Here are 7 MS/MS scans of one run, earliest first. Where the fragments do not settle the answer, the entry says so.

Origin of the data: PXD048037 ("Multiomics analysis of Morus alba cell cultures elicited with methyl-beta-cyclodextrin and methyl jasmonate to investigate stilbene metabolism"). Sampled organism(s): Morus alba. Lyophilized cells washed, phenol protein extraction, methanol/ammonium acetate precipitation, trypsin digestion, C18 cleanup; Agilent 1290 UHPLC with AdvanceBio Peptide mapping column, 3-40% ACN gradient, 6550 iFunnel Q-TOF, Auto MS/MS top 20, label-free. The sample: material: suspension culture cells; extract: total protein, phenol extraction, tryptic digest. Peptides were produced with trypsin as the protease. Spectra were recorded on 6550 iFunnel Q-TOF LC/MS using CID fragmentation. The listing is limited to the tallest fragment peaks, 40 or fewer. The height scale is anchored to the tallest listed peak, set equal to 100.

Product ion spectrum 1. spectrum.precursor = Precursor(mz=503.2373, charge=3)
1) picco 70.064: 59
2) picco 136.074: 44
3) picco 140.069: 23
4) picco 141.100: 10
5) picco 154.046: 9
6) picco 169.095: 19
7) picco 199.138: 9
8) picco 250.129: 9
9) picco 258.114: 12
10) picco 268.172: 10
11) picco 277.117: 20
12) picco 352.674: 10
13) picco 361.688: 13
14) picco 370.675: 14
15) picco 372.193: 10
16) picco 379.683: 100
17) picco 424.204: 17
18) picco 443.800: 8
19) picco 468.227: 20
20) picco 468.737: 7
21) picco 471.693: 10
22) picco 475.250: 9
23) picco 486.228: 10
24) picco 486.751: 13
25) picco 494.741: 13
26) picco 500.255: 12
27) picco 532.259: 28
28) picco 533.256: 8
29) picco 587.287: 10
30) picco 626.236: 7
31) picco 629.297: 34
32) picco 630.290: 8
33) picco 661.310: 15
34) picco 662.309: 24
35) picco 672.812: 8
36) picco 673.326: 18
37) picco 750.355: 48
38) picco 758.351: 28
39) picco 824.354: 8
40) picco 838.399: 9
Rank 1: YSSR[Methyl]GGGAPEGNWR 35%
Peak identities: P immonium at 70.064, Y immonium at 136.074, internal-AP-CO at 141.100, internal-AP at 169.095, y6-H2O++ at 370.675, y6++ at 379.683, b9++ at 424.204, y3 at 475.250, y4 at 532.259, y12++ at 629.297, y5 at 661.310, y13++ at 672.812, b8 at 750.355, y6 at 758.351

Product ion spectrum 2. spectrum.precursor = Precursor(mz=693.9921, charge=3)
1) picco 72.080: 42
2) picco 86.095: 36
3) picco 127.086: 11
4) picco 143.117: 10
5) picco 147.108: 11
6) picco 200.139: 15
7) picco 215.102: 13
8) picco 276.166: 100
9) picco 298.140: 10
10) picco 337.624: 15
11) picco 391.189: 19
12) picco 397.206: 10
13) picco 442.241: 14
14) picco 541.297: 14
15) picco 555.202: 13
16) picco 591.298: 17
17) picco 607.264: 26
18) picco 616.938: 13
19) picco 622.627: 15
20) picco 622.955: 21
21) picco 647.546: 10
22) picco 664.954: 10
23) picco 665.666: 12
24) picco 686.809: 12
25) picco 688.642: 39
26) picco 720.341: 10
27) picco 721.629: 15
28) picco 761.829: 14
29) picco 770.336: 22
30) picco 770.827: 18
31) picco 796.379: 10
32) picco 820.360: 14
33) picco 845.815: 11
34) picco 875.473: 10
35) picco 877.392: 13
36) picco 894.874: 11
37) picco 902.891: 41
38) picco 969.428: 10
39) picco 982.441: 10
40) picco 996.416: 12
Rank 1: VDLNVPLDDNLNITDDTR with a potassium ion in place of a proton (+37.956 Da); the site is not settled 40%
Peak identities: V immonium at 72.080, L/I immonium at 86.095, b2 at 215.102, y2 at 276.166, y3 at 391.189, b5 at 541.297, y5 at 607.264, y16+++ at 622.627, y13-NH3++ at 761.829, y13++ at 770.336, y17-NH3++ at 982.441

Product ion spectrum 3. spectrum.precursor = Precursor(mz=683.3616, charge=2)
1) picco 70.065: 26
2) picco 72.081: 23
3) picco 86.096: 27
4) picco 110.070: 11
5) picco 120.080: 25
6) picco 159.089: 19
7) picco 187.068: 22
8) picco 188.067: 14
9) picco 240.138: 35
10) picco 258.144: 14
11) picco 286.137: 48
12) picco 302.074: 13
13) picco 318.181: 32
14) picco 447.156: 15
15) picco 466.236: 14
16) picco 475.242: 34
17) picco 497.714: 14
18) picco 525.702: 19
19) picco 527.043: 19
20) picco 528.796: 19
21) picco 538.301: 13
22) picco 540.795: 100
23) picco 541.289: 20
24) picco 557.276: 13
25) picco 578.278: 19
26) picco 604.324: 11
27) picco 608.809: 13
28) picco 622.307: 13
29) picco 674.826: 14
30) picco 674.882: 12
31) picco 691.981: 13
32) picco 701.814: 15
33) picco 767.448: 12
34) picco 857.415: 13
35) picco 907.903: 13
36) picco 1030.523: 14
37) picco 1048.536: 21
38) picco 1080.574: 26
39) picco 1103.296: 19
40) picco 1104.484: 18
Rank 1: EGVPTAVSHGLWL 35%
Peak identities: P immonium at 70.065, V immonium at 72.081, L/I immonium at 86.096, H immonium at 110.070, W immonium at 159.089, b2 at 187.068, a3 at 258.144, b3 at 286.137, y2 at 318.181, b5-H2O at 466.236, y10++ at 540.795, b12-H2O++ at 608.809, b11-H2O at 1030.523, b11 at 1048.536, y10 at 1080.574

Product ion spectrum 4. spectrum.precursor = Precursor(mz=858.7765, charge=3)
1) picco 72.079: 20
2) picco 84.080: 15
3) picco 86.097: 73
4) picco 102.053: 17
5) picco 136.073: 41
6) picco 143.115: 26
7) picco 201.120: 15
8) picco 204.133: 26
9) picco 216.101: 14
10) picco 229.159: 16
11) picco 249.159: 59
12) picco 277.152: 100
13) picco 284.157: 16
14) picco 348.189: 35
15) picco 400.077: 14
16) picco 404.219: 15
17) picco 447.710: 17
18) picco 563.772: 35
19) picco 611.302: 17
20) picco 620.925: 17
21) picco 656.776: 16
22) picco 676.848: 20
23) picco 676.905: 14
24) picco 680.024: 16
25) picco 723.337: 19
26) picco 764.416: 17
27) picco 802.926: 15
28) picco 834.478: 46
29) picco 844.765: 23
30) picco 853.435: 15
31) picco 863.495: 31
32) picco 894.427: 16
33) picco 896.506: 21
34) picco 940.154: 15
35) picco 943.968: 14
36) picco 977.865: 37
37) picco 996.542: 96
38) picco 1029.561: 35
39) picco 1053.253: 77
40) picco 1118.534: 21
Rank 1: DDLRLPTDEALLSQIK[Carbamyl]DGFAEGK 35%
Peak identities: K-NH3 immonium at 84.080, L/I immonium at 86.097, y2 at 204.133, y4 at 404.219, b10++ at 563.772, b11-H2O++ at 611.302, b12++ at 676.848, y7 at 723.337, y8 at 894.427, y10-NH3 at 1118.534

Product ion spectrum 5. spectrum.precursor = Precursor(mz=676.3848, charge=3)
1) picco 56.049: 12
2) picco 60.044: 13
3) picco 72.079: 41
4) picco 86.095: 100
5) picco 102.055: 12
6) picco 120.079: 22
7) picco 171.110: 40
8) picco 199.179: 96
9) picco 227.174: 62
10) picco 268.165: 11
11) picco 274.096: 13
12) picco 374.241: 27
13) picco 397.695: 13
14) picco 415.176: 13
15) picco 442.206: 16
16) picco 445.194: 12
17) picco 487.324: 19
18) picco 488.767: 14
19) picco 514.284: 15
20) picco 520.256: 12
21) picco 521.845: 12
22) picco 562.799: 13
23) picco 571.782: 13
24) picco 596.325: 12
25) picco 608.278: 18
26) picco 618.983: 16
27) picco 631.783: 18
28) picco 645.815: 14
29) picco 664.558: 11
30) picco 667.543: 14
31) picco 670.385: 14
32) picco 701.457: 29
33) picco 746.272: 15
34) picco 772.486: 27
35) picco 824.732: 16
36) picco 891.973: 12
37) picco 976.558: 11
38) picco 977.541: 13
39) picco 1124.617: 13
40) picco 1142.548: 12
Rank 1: LIVAEDVESDALATLILNK 85%
Peak identities: S immonium at 60.044, V immonium at 72.079, L/I immonium at 86.095, E immonium at 102.055, a2 at 199.179, b2 at 227.174, y3 at 374.241, y4 at 487.324, precursor-H2O+++ at 670.385, y6 at 701.457, y7 at 772.486, y17-H2O++ at 891.973, b11 at 1142.548

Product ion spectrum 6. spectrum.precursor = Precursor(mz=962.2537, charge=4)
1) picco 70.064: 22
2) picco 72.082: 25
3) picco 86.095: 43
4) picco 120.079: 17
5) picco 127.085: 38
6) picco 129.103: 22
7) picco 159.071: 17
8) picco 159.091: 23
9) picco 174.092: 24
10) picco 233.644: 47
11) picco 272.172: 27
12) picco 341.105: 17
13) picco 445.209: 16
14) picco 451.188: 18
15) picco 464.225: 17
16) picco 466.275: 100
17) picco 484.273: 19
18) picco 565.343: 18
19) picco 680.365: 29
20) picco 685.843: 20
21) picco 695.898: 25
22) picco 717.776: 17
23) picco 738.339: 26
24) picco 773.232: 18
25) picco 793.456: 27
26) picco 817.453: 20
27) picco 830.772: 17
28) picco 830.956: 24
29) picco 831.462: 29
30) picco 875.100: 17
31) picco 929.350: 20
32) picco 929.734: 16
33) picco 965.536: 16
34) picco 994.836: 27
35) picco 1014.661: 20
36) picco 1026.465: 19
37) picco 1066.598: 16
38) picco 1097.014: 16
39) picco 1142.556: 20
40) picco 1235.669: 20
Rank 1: none found

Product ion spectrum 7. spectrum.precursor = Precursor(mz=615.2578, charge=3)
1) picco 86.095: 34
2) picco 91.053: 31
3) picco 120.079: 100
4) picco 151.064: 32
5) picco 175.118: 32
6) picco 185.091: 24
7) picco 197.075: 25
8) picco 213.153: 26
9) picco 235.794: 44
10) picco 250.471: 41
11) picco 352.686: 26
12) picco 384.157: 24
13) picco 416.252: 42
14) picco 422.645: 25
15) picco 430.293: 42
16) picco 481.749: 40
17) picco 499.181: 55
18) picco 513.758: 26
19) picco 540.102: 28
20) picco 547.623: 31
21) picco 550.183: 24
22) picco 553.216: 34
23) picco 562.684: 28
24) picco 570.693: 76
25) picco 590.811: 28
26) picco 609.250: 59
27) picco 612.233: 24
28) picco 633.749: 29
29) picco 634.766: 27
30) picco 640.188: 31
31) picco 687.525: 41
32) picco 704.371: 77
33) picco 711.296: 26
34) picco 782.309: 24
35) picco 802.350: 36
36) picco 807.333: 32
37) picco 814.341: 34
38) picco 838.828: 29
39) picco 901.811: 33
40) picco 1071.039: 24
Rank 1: unassigned